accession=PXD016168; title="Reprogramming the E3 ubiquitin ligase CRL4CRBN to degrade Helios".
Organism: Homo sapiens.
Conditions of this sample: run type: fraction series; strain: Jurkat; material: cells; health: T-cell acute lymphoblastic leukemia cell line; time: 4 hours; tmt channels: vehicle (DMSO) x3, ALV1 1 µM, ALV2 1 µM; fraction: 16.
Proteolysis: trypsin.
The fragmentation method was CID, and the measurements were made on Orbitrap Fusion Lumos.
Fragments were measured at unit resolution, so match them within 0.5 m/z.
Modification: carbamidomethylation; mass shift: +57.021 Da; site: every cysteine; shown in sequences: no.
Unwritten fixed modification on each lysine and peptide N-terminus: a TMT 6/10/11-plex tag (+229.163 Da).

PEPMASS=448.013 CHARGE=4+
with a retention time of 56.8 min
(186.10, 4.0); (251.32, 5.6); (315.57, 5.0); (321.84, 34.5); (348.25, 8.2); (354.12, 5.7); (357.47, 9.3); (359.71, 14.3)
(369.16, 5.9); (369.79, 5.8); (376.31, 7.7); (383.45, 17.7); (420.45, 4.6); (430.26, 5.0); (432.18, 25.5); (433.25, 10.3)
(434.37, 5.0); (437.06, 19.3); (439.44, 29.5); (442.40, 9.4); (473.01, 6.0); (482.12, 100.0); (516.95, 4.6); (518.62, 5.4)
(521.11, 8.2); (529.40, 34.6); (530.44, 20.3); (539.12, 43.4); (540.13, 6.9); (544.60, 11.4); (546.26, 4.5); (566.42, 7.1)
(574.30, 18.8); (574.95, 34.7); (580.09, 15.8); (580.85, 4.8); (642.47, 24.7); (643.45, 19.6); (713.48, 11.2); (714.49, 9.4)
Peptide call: WLLANPQHHSK
Probability correct: 0.99
Modifications: only the fixed ones
Chemical formula: C77[13C]8H131N21[15N]2O19
Calculated monoisotopic mass: 1788.0201 Da
Explained intensity: 51%
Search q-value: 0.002
Order not shown by the fragments: W1-L2, P6-S10
Fragment annotation: 321.84 (y_6+++ or b_3++), 357.47 (b_4++), 359.71 (y_7+++), 376.31 (y_1), 383.45 (y_8+++), 482.12 (y_6++), 529.40 (b_2), 539.12 (y_7++), 574.30 (y_8++), 642.47 (b_3), 713.48 (b_4)